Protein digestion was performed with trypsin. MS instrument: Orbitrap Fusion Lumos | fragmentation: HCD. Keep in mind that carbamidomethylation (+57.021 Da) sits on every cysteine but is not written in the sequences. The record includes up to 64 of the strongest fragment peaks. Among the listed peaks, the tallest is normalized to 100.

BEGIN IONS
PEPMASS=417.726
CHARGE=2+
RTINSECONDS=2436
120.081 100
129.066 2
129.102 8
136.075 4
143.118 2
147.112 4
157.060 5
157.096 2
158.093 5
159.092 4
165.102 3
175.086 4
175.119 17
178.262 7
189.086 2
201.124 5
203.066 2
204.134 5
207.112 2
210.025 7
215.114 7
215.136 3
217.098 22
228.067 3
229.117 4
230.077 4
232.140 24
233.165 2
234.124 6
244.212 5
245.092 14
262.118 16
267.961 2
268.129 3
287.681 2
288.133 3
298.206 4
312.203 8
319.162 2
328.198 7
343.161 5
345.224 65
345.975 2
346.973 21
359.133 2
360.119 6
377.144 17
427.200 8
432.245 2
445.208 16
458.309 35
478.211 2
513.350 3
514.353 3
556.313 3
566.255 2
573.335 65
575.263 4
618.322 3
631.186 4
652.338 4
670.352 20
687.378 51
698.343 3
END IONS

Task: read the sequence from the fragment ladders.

Neutral mass 833.437 Da (precursor m/z 417.726, 2+).

y ions in order from the C-terminus, measured from water plus a proton (19.018):
y1 175.119: +156.101 = R
y2 232.140: +57.021 = G
y3 345.224: +113.084 = L/I
y4 458.309: +113.085 = L/I
y5 573.335: +115.026 = D
y6 687.378: +114.043 = N
What remains between the final y ion and the whole peptide (MH+)? 147.07 = F

b series, N-terminal end first, starting from the mass of a proton (1.007):
b2 262.118: +261.111 = possibly F + N (order not shown)
b3 377.144: +115.026 = D

Matched peptide: FNDILGR. Calculated mass: 833.440 Da. Note that the steps do not separate L from I.

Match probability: 0.99
Explained peaks:
175.119 y1
232.140 y2
345.224 y3
458.309 y4
573.335 y5
687.378 y6
262.118 b2
377.144 b3
158.093 y1-17
215.114 y2-17
328.198 y3-17
556.313 y5-17
670.352 y6-17
245.092 b2-17
359.133 b3-18
360.119 b3-17
234.124 a2
201.124 internal-DI-28
229.117 internal-DI
230.077 internal-ND
343.161 internal-NDI
120.081 F immonium